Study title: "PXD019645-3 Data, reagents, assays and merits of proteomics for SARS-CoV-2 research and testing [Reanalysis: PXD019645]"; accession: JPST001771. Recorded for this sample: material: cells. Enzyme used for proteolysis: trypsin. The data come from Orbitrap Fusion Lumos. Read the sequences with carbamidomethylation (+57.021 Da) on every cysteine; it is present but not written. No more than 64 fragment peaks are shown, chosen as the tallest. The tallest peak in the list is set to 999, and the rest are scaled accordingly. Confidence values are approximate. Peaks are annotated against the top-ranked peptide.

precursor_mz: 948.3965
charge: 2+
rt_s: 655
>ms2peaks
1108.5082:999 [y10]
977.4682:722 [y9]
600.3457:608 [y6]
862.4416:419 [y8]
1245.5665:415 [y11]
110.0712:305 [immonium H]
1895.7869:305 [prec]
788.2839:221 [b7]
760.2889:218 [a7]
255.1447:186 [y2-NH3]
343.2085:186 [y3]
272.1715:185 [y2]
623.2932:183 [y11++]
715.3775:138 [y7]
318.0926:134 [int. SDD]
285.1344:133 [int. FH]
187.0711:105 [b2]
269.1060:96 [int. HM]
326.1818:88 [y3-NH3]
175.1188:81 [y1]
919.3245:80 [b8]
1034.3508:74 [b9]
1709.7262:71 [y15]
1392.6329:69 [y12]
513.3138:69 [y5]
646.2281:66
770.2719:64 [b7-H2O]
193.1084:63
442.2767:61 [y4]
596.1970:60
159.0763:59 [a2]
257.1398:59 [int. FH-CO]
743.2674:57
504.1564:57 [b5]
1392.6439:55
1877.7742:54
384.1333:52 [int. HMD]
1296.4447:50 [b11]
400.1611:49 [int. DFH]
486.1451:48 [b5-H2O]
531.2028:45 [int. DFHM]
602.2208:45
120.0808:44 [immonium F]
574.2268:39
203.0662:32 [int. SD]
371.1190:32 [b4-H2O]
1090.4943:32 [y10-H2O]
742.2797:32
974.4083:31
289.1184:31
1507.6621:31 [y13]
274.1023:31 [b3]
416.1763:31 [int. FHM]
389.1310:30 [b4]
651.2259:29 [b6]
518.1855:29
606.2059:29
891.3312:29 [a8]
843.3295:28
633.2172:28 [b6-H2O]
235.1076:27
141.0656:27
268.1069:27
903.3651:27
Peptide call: GESDDFHMDFDSAVAPR
Probability: 99%
Next best: -
PTMs: none
Formula: C80H114N22O30S
Theoretical neutral mass: 1894.7792 Da
Precursor error: -0.4 ppm
Matched intensity: 91%
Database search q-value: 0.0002